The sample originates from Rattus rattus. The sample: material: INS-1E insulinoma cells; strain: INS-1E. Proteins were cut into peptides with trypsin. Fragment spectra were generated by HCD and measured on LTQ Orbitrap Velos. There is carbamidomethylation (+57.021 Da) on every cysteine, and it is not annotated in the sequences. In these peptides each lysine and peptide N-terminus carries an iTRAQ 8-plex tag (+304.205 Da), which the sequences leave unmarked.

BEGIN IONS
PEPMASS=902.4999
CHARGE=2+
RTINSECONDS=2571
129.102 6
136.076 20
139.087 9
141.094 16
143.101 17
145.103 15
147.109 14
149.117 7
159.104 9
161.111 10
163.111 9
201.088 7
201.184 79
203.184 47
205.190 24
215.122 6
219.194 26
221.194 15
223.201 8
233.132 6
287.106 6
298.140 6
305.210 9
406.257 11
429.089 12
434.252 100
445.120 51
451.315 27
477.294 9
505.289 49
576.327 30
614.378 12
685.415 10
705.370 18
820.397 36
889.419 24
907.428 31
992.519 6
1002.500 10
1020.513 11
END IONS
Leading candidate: EAAEN[Deamidated]SLVAYK
Reliability: firm
Chemical formula: C66[13C]14H130N18[15N]2O26
Monoisotopic mass: 1802.9876 Da
Precursor error: -1.3 ppm
Backbone bonds with an ion: 10 of 10
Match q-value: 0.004
Residues the ladder does not order: none
Identified fragments: 451.315 = y1 | 614.378 = y2 | 685.415 = y3 | 434.252 = b1 | 505.289 = b2 | 576.327 = b3 | 705.370 = b4 | 820.397 = b5 | 907.428 = b6 | 1020.513 = b7 | 889.419 = b6-H2O | 1002.500 = b7-H2O | 406.257 = a1 | 477.294 = a2 | 992.519 = a7 | 201.088 = AE internal | 136.076 = immonium Y | 305.210 = tag ion